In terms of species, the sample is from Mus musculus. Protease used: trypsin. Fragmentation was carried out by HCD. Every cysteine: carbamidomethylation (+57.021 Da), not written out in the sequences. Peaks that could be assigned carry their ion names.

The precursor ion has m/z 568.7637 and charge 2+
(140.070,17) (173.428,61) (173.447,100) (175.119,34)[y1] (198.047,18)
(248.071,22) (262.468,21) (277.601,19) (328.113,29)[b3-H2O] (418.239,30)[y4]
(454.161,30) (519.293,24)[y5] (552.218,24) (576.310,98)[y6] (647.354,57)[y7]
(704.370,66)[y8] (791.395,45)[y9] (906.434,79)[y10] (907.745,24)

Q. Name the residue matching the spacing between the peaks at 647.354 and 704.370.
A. They sit 57.016 apart, and that matches glycine (G) (residue mass 57.021).

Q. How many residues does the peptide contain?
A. 12 amino acid residues.

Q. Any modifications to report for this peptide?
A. None to report.

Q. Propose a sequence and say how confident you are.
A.
#1 ETDSGAGTGVSR: very strong, 99%

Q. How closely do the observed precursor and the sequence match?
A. Computed m/z 568.7625, giving +2.0 ppm error.

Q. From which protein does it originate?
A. Dynein axonemal heavy chain 17 (Dnah17, Q69Z23), residues 4173 to 4184.